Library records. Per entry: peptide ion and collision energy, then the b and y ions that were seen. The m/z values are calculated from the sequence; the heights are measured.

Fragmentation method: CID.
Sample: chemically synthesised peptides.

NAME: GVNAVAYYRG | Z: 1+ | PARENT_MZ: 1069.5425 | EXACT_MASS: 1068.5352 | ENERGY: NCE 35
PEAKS
• 342.177 → 13 b4
• 395.204 → 12 y3
• 441.246 → 10 b5
• 512.283 → 18 b6
• 558.267 → 18 y4
• 629.304 → 22 y5
• 675.346 → 25 b7
• 728.373 → 12 y6
• 799.410 → 33 y7
• 838.409 → 19 b8
• 913.453 → 8 y8
• 994.510 → 100 b9
• 1012.521 → 53 y9
$$$$

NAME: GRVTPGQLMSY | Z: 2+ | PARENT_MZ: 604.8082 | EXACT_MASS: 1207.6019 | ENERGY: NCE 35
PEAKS
• 182.081 → 4 y1
• 214.130 → 1 b2
• 269.113 → 29 y2
• 313.198 → 2 b3
• 400.154 → 12 y3
• 405.235 → 8 b8++
• 414.246 → 55 b4
• 470.755 → 23 b9++
• 511.299 → 1 b5
• 513.238 → 10 y4
• 514.271 → 100 b10++
• 568.320 → 2 b6
• 641.296 → 1 y5
• 696.379 → 17 b7
• 698.318 → 1 y6
• 795.371 → 46 y7
• 809.463 → 25 b8
• 896.418 → 2 y8
• 940.503 → 47 b9
• 995.487 → 1 y9
• 1027.535 → 8 b10
$$$$

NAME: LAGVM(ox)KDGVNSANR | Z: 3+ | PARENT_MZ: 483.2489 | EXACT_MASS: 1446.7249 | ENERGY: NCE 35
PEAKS
• 145.085 → 1 y2++
• 175.119 → 1 y1
• 185.128 → 8 b2
• 224.119 → 1 y4++
• 242.150 → 3 b3
• 281.141 → 3 y5++
• 289.162 → 1 y2
• 330.675 → 1 y6++
• 341.218 → 3 b4
• 359.186 → 2 y7++
• 360.199 → 5 y3
• 366.191 → 1 b7++
• 394.702 → 1 b8++
• 416.699 → 1 y8++
• 444.236 → 7 b9++
• 447.231 → 9 y4
• 480.746 → 1 y9++
• 488.254 → 2 b5
• 501.258 → 4 b10++
• 544.774 → 3 b11++
• 554.264 → 18 y10++
• 561.274 → 14 y5
• 580.292 → 1 b12++
• 603.798 → 7 y11++
• 616.349 → 1 b6
• 632.309 → 100 y12++
• 637.314 → 2 b13++
• 660.342 → 2 y6
• 667.828 → 19 y13++
• 717.364 → 1 y7
• 731.376 → 1 b7
• 788.397 → 1 b8
• 832.391 → 1 y8
• 887.466 → 4 b9
• 960.486 → 1 y9
• 1001.508 → 1 b10
$$$$

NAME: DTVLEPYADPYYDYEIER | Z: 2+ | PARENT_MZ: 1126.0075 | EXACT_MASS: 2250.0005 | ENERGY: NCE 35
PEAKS
• 316.150 → 1 b3
• 417.246 → 2 y3
• 429.234 → 5 b4
• 546.288 → 3 y4
• 558.277 → 22 b5
• 624.283 → 1 y9++
• 655.330 → 1 b6
• 681.796 → 1 y10++
• 709.352 → 6 y5
• 717.315 → 1 y11++
• 798.846 → 1 y12++
• 818.393 → 4 b7
• 824.378 → 10 y6
• 847.373 → 62 y13++
• 889.430 → 13 b8
• 911.894 → 15 y14++
• 968.436 → 14 y15++
• 987.442 → 8 y7
• 1004.457 → 12 b9
• 1017.970 → 5 y16++
• 1068.494 → 1 y17++
• 1101.510 → 1 b10
• 1150.505 → 2 y8
• 1247.558 → 70 y9
• 1264.573 → 3 b11
• 1362.585 → 42 y10
• 1427.637 → 4 b12
• 1433.622 → 15 y11
• 1542.663 → 1 b13
• 1596.685 → 3 y12
• 1693.738 → 100 y13
• 1705.727 → 1 b14
• 1822.781 → 9 y14
• 1834.769 → 1 b15
• 1935.865 → 1 y15
• 1947.854 → 1 b16
$$$$

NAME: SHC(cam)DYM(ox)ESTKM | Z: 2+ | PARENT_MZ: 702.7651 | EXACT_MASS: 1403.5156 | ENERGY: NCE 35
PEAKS
• 225.098 → 41 b2
• 278.153 → 11 y2
• 298.141 → 3 y5++
• 332.113 → 1 b5++
• 371.659 → 2 y6++
• 379.201 → 6 y3
• 385.129 → 16 b3
• 405.631 → 3 b6++
• 453.191 → 4 y7++
• 466.233 → 16 y4
• 470.152 → 8 b7++
• 500.156 → 19 b4
• 513.668 → 1 b8++
• 564.192 → 3 b9++
• 595.276 → 17 y5
• 628.240 → 22 b10++
• 659.249 → 54 y10++
• 663.219 → 20 b5
• 742.311 → 8 y6
• 810.255 → 13 b6
• 905.374 → 26 y7
• 939.297 → 32 b7
• 1020.401 → 28 y8
• 1026.329 → 14 b8
• 1127.377 → 38 b9
• 1180.432 → 100 y9
• 1255.472 → 1 b10
$$$$

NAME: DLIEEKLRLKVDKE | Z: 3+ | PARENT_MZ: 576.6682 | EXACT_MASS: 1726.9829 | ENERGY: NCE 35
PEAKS
• 196.095 → 1 y3++
• 229.118 → 11 b2
• 276.155 → 13 y2
• 342.202 → 7 b3
• 364.695 → 1 b6++
• 366.219 → 4 y6++
• 391.182 → 3 y3
• 421.237 → 5 b7++
• 444.269 → 5 y7++
• 471.245 → 11 b4
• 490.251 → 14 y4
• 499.287 → 5 b8++
• 500.811 → 59 y8++
• 555.830 → 45 b9++
• 564.859 → 100 y9++
• 600.288 → 5 b5
• 618.346 → 7 y5
• 619.877 → 10 b10++
• 629.380 → 11 y10++
• 669.411 → 13 b11++
• 693.901 → 38 y11++
• 726.925 → 49 b12++
• 728.383 → 8 b6
• 731.430 → 9 y6
• 750.443 → 70 y12++
• 790.972 → 95 b13++
• 841.467 → 2 b7
• 887.531 → 3 y7
• 997.568 → 1 b8
• 1000.615 → 1 y8
• 1257.753 → 1 y10
• 1337.815 → 1 b11
$$$$

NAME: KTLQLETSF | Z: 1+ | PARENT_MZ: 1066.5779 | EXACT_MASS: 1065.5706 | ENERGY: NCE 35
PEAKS
• 343.234 → 4 b3
• 354.166 → 4 y3
• 471.293 → 10 b4
• 483.209 → 1 y4
• 584.377 → 27 b5
• 596.293 → 4 y5
• 713.419 → 66 b6
• 724.351 → 8 y6
• 814.467 → 64 b7
• 837.435 → 7 y7
• 901.499 → 100 b8
• 938.483 → 4 y8
$$$$

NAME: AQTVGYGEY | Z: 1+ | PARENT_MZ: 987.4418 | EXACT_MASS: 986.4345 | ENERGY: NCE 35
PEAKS
• 301.151 → 1 b3
• 311.124 → 1 y2
• 368.145 → 2 y3
• 400.219 → 3 b4
• 457.241 → 5 b5
• 531.209 → 8 y4
• 588.230 → 32 y5
• 620.304 → 15 b6
• 677.325 → 7 b7
• 687.298 → 24 y6
• 788.346 → 100 y7
• 806.368 → 51 b8
• 916.405 → 1 y8
$$$$

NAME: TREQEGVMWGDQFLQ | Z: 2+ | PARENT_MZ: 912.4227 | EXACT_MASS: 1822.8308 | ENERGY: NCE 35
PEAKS
• 258.156 → 1 b2
• 260.160 → 2 y2
• 387.199 → 3 b3
• 407.229 → 7 y3
• 515.257 → 10 b4
• 535.287 → 8 y4
• 559.258 → 1 b9++
• 587.769 → 1 b10++
• 644.300 → 21 b5
• 645.283 → 4 b11++
• 650.314 → 3 y5
• 701.321 → 6 b6
• 707.336 → 31 y6
• 709.312 → 5 b12++
• 782.846 → 15 b13++
• 800.390 → 99 b7
• 839.388 → 100 b14++
• 893.415 → 62 y7
• 931.430 → 78 b8
• 1024.456 → 77 y8
• 1117.510 → 99 b9
• 1123.524 → 3 y9
• 1174.531 → 12 b10
• 1180.546 → 12 y10
• 1289.558 → 21 b11
• 1309.588 → 7 y11
• 1417.616 → 18 b12
• 1437.647 → 3 y12
• 1564.685 → 24 b13
• 1566.689 → 6 y13
• 1677.769 → 17 b14
$$$$

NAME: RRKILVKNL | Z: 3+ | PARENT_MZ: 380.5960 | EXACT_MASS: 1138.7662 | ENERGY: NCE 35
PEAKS
• 132.102 → 3 y1
• 157.108 → 1 b2++
• 221.156 → 1 b3++
• 237.158 → 1 y4++
• 246.145 → 6 y2
• 277.698 → 1 b4++
• 293.700 → 2 y5++
• 313.210 → 2 b2
• 334.240 → 2 b5++
• 383.774 → 5 b6++
• 414.289 → 1 y7++
• 441.304 → 1 b3
• 447.822 → 100 b7++
• 473.308 → 1 y4
• 492.340 → 1 y8++
• 504.843 → 18 b8++
• 554.389 → 1 b4
• 586.392 → 1 y5
• 667.473 → 1 b5
• 699.476 → 1 y6
• 766.541 → 1 b6
• 827.571 → 1 y7
$$$$

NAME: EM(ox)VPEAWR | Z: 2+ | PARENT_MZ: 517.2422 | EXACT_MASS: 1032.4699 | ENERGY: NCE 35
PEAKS
• 175.119 → 4 y1
• 277.085 → 4 b2
• 329.669 → 39 y5++
• 361.198 → 10 y2
• 376.154 → 7 b3
• 379.203 → 4 y6++
• 432.235 → 8 y3
• 452.721 → 1 y7++
• 473.206 → 1 b4
• 561.278 → 3 y4
• 602.249 → 1 b5
• 658.331 → 100 y5
• 673.286 → 1 b6
• 757.399 → 9 y6
• 859.365 → 1 b7
• 904.435 → 1 y7
$$$$